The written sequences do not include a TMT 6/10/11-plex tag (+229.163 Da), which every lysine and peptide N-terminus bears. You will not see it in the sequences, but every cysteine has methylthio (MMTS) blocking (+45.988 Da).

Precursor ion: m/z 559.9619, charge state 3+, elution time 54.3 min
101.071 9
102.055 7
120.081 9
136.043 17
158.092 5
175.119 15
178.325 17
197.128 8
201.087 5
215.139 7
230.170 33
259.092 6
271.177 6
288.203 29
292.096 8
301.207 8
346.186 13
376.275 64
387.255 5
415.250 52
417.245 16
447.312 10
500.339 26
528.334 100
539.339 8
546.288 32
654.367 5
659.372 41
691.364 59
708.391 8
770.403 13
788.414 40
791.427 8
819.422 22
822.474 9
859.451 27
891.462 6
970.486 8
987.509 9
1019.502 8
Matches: {"ANLM[Dioxidation]QAEIEELR": "strong"}
Mods: dioxidation on M4
Molecular formula: C67[13C]4H121N18[15N]O25S
Theoretical neutral mass: 1676.8606 Da
Share of listed intensity explained: 77%
From protein: Myosin-4 (Myh4, Q5SX39)
Taxon: Mus musculus
Ion assignments: 101.071 = Imm-Q, 102.055 = Imm-E, 158.092 = y1-NH3, 175.119 = y1, 201.087 = int(AE), 230.170 = intact tag, 259.092 = int(EE), 271.177 = y2-NH3, 288.203 = y2, 292.096 = int(M[Dioxidation]Q), 301.207 = b1, 387.255 = a2, 415.250 = b2, 417.245 = y3, 500.339 = a3, 528.334 = b3, 546.288 = y4, 659.372 = y5, 691.364 = b4, 770.403 = y6-H2O, 788.414 = y6, 791.427 = a5, 819.422 = b5, 859.451 = y7, 970.486 = y8-NH3, 987.509 = y8, 1019.502 = b7

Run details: Species sampled: Mus musculus. The sample: strain: C57BL/6J; material: quadriceps muscle; extract: TiO2 phosphopeptide enrichment (acetyl-lysine flow-through); sex: male; mixed groups: young, aged, aged + Corylin, pooled reference. The proteins underwent trypsin digestion. Run on Orbitrap Fusion Lumos.